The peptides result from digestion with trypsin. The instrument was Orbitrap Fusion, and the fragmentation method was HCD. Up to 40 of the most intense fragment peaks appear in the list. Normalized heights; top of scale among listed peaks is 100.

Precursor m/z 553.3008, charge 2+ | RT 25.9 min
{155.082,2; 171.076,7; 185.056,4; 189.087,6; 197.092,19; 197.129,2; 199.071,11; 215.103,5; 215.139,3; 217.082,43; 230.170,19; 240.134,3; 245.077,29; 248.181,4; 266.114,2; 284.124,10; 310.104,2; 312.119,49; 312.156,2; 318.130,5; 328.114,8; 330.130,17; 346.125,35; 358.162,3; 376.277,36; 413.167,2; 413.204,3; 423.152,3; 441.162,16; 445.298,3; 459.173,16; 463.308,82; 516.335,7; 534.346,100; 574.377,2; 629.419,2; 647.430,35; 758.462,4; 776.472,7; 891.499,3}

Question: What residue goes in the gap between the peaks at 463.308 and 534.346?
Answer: gap=71.038; residue=alanine (A); residue mass=71.037

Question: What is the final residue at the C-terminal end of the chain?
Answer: That is lysine (K).

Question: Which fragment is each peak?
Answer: 534.346 [y3+]; 463.308 [y2+]; 312.119 [b3-H2O+]; 217.082 [TD internal]; 376.277 [y1+]; 346.125 [TDE internal]; 647.430 [y4+]; 245.077 [DE internal]; 230.170 [intact tag]; 197.092 [b2-H2O+]; 330.130 [b3+]; 441.162 [b4-H2O+]; 459.173 [b4+]; 199.071 [TD-H2O internal]; 328.114 [TDE-H2O internal]; 516.335 [y3-H2O+]; 776.472 [y5+]; 189.087 [TD-CO internal]; 215.103 [b2+]; 758.462 [y5-H2O+]; 891.499 [y6+]; 445.298 [y2-H2O+]; 358.162 [DEL internal]; 629.419 [y4-H2O+]

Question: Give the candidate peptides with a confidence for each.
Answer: (ac)-ATDELASK(tmt)
Chance of being right: 0.99
Runners-up: none found

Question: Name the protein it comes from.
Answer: EF-hand domain-containing protein D2 (Efhd2, Q4FZY0), residues 2 to 9.